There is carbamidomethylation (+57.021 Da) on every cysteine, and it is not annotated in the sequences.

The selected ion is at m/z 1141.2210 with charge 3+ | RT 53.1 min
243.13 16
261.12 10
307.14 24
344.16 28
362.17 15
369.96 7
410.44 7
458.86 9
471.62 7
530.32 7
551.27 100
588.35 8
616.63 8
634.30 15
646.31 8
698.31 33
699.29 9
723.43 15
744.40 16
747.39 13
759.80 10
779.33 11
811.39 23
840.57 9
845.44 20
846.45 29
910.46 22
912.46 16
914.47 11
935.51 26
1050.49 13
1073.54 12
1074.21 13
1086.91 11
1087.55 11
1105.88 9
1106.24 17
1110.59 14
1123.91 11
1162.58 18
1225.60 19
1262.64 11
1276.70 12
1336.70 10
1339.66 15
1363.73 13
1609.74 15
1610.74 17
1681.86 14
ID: LELPQYTSSDSSVDSPYTLIDSLVLM(ox)PFCK, probability 90%
Modified residues: oxidation on M26
Formula: C152H237N33O52S2
Mass error: +1.6 ppm
Matched intensity: 54%
Backbone bonds with an ion: 11 of 29
Peak assignments:
ion	m/z
b2	243.13
y2	307.14
internal PYT-H2O	344.16
internal PYT	362.17
y4	551.27
y5-CH4SO	634.30
y5	698.31
b6	744.40
y6-CH4SO	747.39
y6	811.39
b7	845.44
y7-CH4SO	846.45
y7	910.46
b8-H2O	914.47
y9	1110.59
y10	1225.60
b15	1609.74
b15 iso1	1610.74

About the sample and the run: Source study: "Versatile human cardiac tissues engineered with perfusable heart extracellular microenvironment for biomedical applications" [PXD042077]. The sample analysed here came from Sus scrofa domesticus. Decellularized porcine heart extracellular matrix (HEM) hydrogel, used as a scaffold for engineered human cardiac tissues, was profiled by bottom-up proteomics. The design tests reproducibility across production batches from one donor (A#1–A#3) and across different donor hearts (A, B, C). Recorded for this sample: material: decellularized heart extracellular matrix hydrogel. Digested with trypsin. Tandem mass spectra were obtained on Q Exactive HF by means of HCD fragmentation.